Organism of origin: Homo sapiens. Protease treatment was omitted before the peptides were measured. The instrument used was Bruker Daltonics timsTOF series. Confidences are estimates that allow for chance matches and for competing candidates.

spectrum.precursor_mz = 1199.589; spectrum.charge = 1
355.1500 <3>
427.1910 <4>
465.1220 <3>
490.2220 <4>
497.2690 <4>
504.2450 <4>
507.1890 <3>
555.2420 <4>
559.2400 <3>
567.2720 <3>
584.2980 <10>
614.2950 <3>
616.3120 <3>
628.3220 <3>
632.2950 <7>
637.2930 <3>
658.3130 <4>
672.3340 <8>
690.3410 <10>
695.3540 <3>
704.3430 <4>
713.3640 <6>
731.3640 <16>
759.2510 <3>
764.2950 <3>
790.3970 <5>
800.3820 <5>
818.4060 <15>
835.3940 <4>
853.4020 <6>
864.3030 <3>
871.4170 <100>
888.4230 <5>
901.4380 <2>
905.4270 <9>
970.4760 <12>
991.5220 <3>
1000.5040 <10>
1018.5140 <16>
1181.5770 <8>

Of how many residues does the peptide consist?
It contains 11 residues.

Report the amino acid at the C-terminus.
Tyrosine (Y)

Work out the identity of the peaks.
m/z 871.4170: y8
m/z 970.4760: y9
m/z 497.2690: b5
m/z 584.2980: b6
m/z 731.3640: b7
m/z 818.4060: b8
m/z 905.4270: b9
m/z 1018.5140: b10
m/z 853.4020: y8-H2O
m/z 567.2720: b6-NH3
m/z 713.3640: b7-H2O
m/z 800.3820: b8-H2O
m/z 888.4230: b9-NH3
m/z 1000.5040: b10-H2O
m/z 790.3970: a8
m/z 1181.5770: precursor-H2O
m/z 490.2220: int(PASFS)

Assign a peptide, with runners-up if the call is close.
TQVPASFSSLY
Confidence in the match: firm
Next best: none found